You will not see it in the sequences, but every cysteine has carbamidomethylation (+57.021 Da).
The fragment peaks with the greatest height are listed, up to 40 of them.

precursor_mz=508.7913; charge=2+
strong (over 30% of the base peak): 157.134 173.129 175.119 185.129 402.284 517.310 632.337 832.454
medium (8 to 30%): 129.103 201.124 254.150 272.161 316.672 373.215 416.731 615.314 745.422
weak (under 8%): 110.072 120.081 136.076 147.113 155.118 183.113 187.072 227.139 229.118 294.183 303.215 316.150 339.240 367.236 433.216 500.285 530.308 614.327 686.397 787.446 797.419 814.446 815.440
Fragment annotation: y1 +R at 175.119, y2 +K at 303.215, y3 +V at 402.284, y4 +D at 517.310, y5 +D at 632.337, y5++ at 316.672, y6 +L at 745.422, y6++ at 373.215, y7 +S at 832.454, y7++ at 416.731, b2 +AL at 185.129, b3 +S at 272.161, y5-H2O at 614.327, y5-NH3 at 615.314, y7-H2O at 814.446, b3-H2O at 254.150, b4-H2O at 367.236, a2 at 157.134, LS-CO internal at 173.129, LS-H2O internal at 183.113, LS internal at 201.124, LD internal at 229.118, SLD internal at 316.150
Suggested sequence: ALSLDDVKR (confidence 99%)
Modifications: none | Formula: C43H77N13O15 | Theoretical neutral mass: 1015.5662 Da | Error: +1.8 ppm | Share of listed intensity explained: 89% | Stretches of unproven order: A1-L2

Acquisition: The sample was sourced from Homo sapiens. These are HCD spectra.